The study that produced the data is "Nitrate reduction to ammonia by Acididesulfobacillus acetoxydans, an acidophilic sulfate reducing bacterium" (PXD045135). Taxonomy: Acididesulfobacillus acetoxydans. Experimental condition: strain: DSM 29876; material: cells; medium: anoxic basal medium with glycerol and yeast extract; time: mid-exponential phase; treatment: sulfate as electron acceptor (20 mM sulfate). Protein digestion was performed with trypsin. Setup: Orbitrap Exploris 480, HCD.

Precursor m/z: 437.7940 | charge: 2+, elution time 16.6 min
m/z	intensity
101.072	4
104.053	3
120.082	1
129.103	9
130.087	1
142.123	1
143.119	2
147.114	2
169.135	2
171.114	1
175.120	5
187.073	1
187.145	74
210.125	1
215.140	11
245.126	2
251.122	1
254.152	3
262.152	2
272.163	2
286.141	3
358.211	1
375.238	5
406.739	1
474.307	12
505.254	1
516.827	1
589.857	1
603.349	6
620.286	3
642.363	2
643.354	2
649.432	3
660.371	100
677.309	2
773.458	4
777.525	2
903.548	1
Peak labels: 147.11: y1 +K | 649.43: y5 | 777.53: y6 +K | 129.10: y1-H2O | 130.09: y1-NH3
Best match: PKYLLLK
Posterior probability: 0.90
Mods: none
Calculated mass: 873.5688 Da
Error: +5.3 ppm
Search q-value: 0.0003
Protein's organism: Acididesulfobacillus acetoxydans
Observed mass: 873.573 Da
Stretches of unproven order: Y3-L6
Apparently also in the isolation window: TLGEVLSR/2 at m/z 437.76, with 175.12: y1 | 215.14: b2 | 262.15: y2 | 272.16: b3 | 375.24: y3 | 474.31: y4 | 603.35: y5 | 660.37: y6